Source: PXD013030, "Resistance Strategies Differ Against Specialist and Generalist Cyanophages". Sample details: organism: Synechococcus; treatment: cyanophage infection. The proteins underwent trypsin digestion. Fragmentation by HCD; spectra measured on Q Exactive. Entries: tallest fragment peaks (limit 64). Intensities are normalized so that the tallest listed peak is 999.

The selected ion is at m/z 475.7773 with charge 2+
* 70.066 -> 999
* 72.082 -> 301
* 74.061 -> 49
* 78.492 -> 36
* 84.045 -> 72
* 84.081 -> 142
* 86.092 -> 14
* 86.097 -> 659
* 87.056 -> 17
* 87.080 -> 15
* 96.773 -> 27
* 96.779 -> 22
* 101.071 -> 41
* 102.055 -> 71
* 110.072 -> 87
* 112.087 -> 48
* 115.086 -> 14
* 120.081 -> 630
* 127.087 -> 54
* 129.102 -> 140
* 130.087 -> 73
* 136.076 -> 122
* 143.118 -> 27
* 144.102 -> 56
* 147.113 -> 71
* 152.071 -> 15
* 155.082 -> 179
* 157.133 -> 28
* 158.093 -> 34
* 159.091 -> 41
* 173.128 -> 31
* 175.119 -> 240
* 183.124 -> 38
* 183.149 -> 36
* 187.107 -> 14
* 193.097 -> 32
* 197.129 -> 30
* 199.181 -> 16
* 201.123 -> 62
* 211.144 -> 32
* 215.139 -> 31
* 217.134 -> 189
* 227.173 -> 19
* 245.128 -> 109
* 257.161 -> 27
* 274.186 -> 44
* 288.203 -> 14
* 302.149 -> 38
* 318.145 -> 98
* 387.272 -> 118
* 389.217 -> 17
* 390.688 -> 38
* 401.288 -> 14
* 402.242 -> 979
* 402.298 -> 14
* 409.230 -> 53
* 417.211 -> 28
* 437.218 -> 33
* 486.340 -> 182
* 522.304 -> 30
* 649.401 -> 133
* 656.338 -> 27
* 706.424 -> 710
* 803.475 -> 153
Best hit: FPGYVLVR, 99%
Modifications: none
Molecular formula: C47H71N11O10
Matched intensity: 79%
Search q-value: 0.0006
Cleavage: one end was not made by the enzyme
Residues the ladder does not order: none
Interpreted peaks: 175.119: y1 | 274.186: y2 | 387.272: y3 | 486.340: y4 | 649.401: y5 | 706.424: y6 | 803.475: y7 | 402.242: y7^2+ | 245.128: b2 | 302.149: b3 | 158.093: y1-NH3 | 257.161: y2-NH3 | 217.134: a2 | 127.087: int PG-CO | 155.082: int PG | 318.145: int PGY | 417.211: int PGYV | 70.066: immonium P | 72.082: immonium V | 86.097: immonium L/I | 112.087: immonium R-NH3 | 120.081: immonium F | 136.076: immonium Y